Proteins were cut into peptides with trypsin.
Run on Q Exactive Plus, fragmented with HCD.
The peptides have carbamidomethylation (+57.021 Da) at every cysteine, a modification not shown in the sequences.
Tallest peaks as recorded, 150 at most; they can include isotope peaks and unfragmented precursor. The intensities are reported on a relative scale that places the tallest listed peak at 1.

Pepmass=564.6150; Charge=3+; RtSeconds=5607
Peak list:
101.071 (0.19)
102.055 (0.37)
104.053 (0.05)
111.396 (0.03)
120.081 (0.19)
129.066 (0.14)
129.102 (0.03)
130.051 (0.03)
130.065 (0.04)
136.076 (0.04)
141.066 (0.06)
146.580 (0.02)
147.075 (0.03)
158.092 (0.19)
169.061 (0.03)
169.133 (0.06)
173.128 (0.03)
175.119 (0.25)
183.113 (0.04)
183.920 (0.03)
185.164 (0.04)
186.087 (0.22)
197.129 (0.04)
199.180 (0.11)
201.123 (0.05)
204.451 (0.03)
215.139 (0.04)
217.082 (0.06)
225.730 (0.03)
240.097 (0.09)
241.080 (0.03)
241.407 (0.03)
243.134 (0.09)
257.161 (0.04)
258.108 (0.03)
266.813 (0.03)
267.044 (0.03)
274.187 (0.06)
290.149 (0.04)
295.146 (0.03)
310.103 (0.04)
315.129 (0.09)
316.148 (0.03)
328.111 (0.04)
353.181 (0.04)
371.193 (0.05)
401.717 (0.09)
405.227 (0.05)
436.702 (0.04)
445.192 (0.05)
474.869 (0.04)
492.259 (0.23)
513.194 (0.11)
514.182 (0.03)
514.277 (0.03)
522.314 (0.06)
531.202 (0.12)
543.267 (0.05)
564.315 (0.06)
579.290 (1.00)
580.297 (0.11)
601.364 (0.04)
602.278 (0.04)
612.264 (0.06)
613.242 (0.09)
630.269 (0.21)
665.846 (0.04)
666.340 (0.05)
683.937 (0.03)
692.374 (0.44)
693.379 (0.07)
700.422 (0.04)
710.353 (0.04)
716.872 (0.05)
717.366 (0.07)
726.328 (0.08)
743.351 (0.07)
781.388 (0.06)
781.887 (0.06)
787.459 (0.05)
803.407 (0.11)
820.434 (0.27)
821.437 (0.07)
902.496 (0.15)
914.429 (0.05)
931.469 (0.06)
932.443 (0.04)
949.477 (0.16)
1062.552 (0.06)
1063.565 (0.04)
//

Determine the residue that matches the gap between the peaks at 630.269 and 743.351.
Spacing 113.082 -> leucine or isoleucine (L/I), residue mass 113.084.

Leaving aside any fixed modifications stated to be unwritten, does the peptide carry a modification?
No.

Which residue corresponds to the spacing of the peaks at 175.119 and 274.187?
Observed 99.068, residue mass 99.068, matched to valine (V).

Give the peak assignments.
mz,ion
101.071,imm Q
102.055,imm E
104.053,imm M
158.092,a2
169.061,b2-NH3
173.128,internal-LS-CO
175.119,y1
183.113,internal-LS-H2O
186.087,b2
201.123,internal-LS
215.139,internal-LE-CO
217.082,internal-ES
240.097,internal-EQ-H2O
243.134,internal-LE
257.161,y2-NH3
258.108,internal-EQ
274.187,y2
290.149,y5++
315.129,b3
316.148,internal-SEV
353.181,internal-LEQ-H2O
371.193,internal-LEQ
401.717,y7-H2O++
405.227,y3
445.192,internal-ESEV
492.259,y4
513.194,b5-H2O
514.182,b5-NH3
531.202,b5
579.290,y5
580.297,y5 isotope
602.278,a6
612.264,b6-H2O
613.242,b6-NH3
630.269,b6
692.374,y6
693.379,y6 isotope
726.328,b7-NH3
743.351,b7
803.407,y7-NH3
820.434,y7
821.437,y7 isotope
931.469,y8-H2O
932.443,y8-NH3
949.477,y8
1062.552,y9

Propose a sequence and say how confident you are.
NAESEVLEQLSSMVR
Certainty: high

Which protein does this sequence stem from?
shikimate kinase (AXG93_4139s1080, A0A176VS43), residues 251 to 265 (other genes whose proteins hold it: 1).

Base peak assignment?
The identity of the m/z 579.290 peak is y5: the last 5 residues (SSMVR), charge 1+.

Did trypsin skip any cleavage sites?
None were missed.